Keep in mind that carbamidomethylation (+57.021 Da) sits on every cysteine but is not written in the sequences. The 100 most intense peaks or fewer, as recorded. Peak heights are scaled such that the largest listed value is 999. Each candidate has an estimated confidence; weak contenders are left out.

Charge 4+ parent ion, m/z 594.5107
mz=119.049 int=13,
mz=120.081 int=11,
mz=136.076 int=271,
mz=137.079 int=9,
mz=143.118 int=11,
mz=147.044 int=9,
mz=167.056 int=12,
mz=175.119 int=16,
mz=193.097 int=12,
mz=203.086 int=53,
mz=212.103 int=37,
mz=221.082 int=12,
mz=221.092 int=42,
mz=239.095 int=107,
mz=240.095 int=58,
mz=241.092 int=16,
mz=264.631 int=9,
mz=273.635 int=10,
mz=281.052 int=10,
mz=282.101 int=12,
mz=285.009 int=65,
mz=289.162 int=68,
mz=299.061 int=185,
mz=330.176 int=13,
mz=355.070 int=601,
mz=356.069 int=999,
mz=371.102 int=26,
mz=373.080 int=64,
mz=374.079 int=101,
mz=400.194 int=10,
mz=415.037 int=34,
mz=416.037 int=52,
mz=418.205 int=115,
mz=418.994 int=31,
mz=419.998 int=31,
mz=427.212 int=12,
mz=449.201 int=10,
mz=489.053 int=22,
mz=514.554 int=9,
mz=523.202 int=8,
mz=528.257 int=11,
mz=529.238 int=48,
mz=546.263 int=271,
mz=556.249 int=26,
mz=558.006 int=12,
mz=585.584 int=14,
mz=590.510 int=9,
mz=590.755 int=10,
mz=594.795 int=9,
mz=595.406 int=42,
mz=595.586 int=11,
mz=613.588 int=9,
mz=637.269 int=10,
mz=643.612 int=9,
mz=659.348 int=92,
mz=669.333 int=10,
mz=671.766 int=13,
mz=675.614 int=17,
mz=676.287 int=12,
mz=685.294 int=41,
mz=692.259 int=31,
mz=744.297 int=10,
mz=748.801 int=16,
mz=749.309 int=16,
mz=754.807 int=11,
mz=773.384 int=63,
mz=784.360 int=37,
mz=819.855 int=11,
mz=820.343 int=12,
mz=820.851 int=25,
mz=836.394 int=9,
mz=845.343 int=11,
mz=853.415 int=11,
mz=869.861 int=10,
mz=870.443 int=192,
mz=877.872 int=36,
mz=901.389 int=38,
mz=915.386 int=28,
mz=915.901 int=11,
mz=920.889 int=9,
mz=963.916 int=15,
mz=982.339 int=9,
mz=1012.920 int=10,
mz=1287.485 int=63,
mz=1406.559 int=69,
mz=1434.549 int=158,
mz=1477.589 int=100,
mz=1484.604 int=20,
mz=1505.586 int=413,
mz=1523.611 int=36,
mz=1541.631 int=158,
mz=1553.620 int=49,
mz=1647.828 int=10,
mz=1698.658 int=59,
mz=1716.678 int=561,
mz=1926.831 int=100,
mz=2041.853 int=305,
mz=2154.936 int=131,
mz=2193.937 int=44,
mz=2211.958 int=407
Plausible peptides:
* YGIDATNVGDEGGFAPNIQENR and a calcium ion in place of two protons (+37.947 Da), position not fixed by the fragments - 0.90
Neutral mass: 2374.014 Da
Matched peaks:
- 1716.678: b17
- 1505.586: b15
- 2211.958: y21
- 2041.853: y19
- 546.263: y4
- 136.076: imm(Y)
- 870.443: y7
- 1541.631: y14
- 1434.549: b14
- 2154.936: y20
- 418.205: y3
- 1926.831: y18
- 1477.589: a15
- 659.348: y5
- 1406.559: a14
- 289.162: y2
- 773.384: y6
- 1287.485: b13
- 1698.658: b17-H2O
- 529.238: y4-NH3
- 2193.937: y21-H2O
- 221.092: b2
- 685.294: y12^2
- 212.103: int. PN
- 1523.611: y14-H2O
- 877.872: y16^2
- 820.851: y15^2
- 1484.604: y13
- 175.119: y1
- 963.916: y18^2
- 330.176: y5^2
- 676.287: y12-H2O^2
- 427.212: y7-NH3^2
- 193.097: a2
- 853.415: y7-NH3
- 120.081: imm(F)
- 528.257: y4-H2O
- 400.194: y3-H2O
- 1012.920: y19-NH3^2
- 449.201: b4
- 273.635: y4^2
- 264.631: y4-H2O^2
- 137.079: imm(Y) M+1

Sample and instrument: Source species: Exaiptasia diaphana. Conditions of this sample: material: whole anemones; extract: TiO2 phosphopeptide enrichment after high pH fractionation. Protease used: trypsin. These are deconvoluted peaks, so an ion of higher charge, the precursor included, can appear at its 1+ m/z.